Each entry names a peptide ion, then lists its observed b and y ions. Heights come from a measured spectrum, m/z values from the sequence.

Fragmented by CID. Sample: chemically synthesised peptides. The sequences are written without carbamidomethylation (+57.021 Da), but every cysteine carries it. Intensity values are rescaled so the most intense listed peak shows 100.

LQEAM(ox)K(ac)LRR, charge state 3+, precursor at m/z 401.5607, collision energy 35
242.150	16	b2+
371.193	2	b3+
380.189	11	b6++
381.226	2	y5++
416.745	14	y6++
481.266	100	y7++
545.295	38	y8++

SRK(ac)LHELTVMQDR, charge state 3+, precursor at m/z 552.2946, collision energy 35
175.119	7	y1+
244.140	3	b2+
275.126	1	y4++
290.146	3	y2+
324.660	1	y5++
332.698	32	b5++
375.184	2	y6++
397.219	100	b6++
414.246	4	b3+
418.204	12	y3+
431.726	2	y7++
453.761	66	b7++
504.285	26	b8++
527.330	14	b4+
549.245	2	y4+
564.777	4	y9++
619.340	7	b10++
648.313	37	y5+
664.389	18	b5+
683.369	3	b11++
706.372	4	y11++
740.882	21	b12++
749.361	62	y6+
793.432	6	b6+
862.445	31	y7+
906.516	2	b7+
991.488	11	y8+

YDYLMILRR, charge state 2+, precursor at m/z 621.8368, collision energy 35
279.098	3	b2+
344.718	1	y5++
401.260	2	y6++
442.161	5	b3+
444.304	2	y3+
482.792	100	y7++
540.305	7	y8++
555.245	2	b4+
557.388	3	y4+
686.285	1	b5+
688.429	3	y5+
799.370	1	b6+
1068.555	7	b8+

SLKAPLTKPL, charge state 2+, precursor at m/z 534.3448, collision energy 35
201.123	4	b2+
229.155	59	y2+
329.218	11	b3+
334.721	3	y6++
356.224	3	b7++
357.250	8	y3+
370.239	1	y7++
400.255	65	b4+
420.271	3	b8++
434.287	67	y8++
458.297	8	y4+
468.797	47	b9++
490.829	33	y9++
497.308	8	b5+
571.381	4	y5+
610.392	9	b6+
668.434	97	y6+
711.440	18	b7+
739.471	49	y7+
839.535	100	b8+
867.566	10	y8+
936.588	1	b9+

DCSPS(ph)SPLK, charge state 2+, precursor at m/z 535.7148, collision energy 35
260.197	2	y2+
276.065	41	b2+
354.670	3	y6++
357.250	9	y3+
363.097	21	b3+
398.186	2	y7++
444.282	3	y4+
460.150	13	b4+
478.201	42	y8++
611.280	9	y5+
708.333	73	y6+
714.180	2	b6+
795.365	100	y7+
924.317	4	b8+

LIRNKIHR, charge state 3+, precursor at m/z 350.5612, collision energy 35
156.593	12	y2++
175.119	41	y1+
213.135	35	y3++
227.175	4	b2+
249.163	3	b4++
277.182	4	y4++
312.178	100	y2+
313.211	29	b5++
334.204	3	y5++
369.753	76	b6++
383.277	41	b3+
412.254	53	y6++
425.262	32	y3+
438.282	91	b7++
468.796	50	y7++
497.319	5	b4+
625.414	27	b5+
738.498	2	b6+

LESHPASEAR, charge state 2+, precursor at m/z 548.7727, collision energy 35
175.119	1	y1+
243.134	2	b2+
246.156	17	y2+
315.664	1	y6++
375.199	3	y3+
384.193	7	y7++
427.709	36	y8++
462.231	3	y4+
467.225	24	b4+
492.231	4	y9++
533.268	4	y5+
630.321	100	y6+
635.315	2	b6+
767.379	4	y7+
851.389	17	b8+
854.411	12	y8+
922.427	2	b9+